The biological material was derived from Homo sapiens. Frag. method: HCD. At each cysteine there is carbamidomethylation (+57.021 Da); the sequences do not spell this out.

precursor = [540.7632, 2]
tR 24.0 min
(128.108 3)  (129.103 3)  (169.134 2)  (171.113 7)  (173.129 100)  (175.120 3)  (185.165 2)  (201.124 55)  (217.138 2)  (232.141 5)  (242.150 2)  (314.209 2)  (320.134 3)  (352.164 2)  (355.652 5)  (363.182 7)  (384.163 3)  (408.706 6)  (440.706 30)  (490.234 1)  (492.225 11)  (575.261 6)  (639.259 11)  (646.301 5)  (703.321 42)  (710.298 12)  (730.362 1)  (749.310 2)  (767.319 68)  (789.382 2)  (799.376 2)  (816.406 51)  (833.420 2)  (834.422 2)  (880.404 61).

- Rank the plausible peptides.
  1) TVLGAM[Oxidation]EMGR 0.99

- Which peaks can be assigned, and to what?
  {"175.120": "y1+", "232.141": "y2+", "363.182": "y3+", "492.225": "y4+", "639.259": "y5+", "320.134": "y5++", "710.298": "y6+", "355.652": "y6++", "767.319": "y7+", "384.163": "y7++", "880.404": "y8+", "440.706": "y8++", "201.124": "b2+", "314.209": "b3+", "575.261": "y5-CH4SO+", "646.301": "y6-CH4SO+", "703.321": "y7-CH4SO+", "749.310": "y7-H2O+", "352.164": "y7-CH4SO++", "816.406": "y8-CH4SO+", "408.706": "y8-CH4SO++", "173.129": "a2+", "171.113": "internal-LG", "242.150": "internal-LGA"}